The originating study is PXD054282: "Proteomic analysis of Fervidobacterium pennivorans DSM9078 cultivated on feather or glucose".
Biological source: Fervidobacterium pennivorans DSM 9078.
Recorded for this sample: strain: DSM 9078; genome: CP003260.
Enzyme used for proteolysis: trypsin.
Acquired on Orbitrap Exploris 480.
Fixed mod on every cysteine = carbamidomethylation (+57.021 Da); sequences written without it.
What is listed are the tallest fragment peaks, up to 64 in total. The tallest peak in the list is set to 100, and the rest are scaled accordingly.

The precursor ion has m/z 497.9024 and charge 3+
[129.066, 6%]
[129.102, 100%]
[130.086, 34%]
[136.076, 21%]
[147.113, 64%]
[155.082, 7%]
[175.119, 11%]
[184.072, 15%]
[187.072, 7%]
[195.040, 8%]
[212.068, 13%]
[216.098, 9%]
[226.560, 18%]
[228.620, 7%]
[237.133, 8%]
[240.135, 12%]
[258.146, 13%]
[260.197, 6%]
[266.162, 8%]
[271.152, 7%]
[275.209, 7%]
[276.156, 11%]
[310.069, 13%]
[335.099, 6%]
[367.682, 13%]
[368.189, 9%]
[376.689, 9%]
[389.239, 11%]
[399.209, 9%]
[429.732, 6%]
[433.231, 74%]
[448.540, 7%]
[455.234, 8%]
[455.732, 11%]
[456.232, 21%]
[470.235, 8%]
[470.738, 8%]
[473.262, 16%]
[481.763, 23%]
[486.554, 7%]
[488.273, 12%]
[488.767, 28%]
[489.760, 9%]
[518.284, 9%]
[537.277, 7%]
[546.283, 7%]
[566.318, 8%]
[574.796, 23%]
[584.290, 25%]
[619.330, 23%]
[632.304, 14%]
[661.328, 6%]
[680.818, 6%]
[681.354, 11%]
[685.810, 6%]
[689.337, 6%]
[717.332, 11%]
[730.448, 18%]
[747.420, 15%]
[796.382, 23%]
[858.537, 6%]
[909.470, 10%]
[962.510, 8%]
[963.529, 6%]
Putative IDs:
  NNDGESQKTELEK (prob. 99%)
Molecular formula: C59H98N18O27 | Precursor error: +0.3 ppm | Matched intensity: 41% | Backbone bonds with an ion: 11 of 12 | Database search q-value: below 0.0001 | From protein: GLUG motif-containing protein (Ferpe_1998, H9UEV3) | Protein positions: 434-446 | Species: Fervidobacterium pennivorans | Neutral mass: 1490.685 Da | Order not shown by the fragments: S6-Q7
Annotated peaks: 129.102 y1-H2O, 147.113 y1, 130.086 y1-NH3, 619.330 y5, 481.763 y8++, 574.796 y10++, 747.420 y6, 632.304 y11++, 258.146 y2-H2O, 212.068 b2-NH3, 389.239 y3, 276.156 y2, 518.284 y4, 962.510 y8, 546.283 y9++, 537.277 y9-H2O++, 429.732 y7-NH3++, 680.818 y12-NH3++, 689.337 y12++